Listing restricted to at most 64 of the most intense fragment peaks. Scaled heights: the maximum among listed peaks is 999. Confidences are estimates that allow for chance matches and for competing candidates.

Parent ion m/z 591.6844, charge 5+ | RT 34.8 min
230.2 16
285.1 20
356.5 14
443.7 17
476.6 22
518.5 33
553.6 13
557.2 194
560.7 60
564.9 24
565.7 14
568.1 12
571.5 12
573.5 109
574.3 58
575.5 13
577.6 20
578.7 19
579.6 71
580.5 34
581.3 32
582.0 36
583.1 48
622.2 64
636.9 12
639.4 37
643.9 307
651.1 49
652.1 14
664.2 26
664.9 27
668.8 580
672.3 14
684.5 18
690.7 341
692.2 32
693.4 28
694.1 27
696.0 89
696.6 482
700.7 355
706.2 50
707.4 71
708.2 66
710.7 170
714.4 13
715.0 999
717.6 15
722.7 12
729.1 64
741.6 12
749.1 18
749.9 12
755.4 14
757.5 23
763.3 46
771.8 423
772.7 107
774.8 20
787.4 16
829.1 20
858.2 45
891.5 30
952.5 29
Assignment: VGQVSYHDPSKQDQGFTKPYSEETAR, 98%
Mods: none; Chemical formula: C128H192N36O45; Explained intensity: 24%
Fragment assignments:
ion	m/z
y8	952.5
y11(2+)	664.9
y13(2+)	757.5
y18(3+)	690.7
b18(3+)	668.8
b19(3+)	700.7

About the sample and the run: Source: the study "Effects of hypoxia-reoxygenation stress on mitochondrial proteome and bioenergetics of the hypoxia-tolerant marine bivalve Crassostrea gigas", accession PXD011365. The sample was sourced from Magallana gigas. Conditions of this sample: material: gill mitochondria. Digestion: trypsin. Fragmentation | CID. Fragment masses are of low resolution, good to about 0.5 m/z.